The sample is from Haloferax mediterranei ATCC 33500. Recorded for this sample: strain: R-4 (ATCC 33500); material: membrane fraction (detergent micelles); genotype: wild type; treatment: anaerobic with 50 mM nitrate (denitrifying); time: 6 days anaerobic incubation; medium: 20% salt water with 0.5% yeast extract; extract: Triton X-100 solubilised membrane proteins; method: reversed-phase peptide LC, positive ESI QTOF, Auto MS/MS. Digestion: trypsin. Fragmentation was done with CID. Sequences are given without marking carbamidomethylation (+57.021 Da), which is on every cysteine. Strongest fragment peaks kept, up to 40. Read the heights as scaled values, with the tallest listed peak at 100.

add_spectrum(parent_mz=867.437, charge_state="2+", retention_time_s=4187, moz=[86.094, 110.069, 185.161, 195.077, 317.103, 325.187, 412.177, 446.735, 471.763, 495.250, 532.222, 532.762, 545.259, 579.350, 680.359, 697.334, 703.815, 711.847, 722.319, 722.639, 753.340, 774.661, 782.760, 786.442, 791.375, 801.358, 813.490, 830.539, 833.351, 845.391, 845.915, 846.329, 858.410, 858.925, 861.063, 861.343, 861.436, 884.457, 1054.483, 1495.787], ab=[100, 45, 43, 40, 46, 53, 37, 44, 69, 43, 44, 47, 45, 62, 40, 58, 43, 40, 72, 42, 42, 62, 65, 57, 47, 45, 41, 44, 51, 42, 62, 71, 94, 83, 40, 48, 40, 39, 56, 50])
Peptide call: THTQVIGFFVNEADR
How sure: toss-up
Neutral mass: 1732.859 Da
Peaks accounted for:
1054.483: y_9
680.359: b_6
884.457: b_8
858.925: precursor-17(2+)
86.094: immonium L/I
110.069: immonium H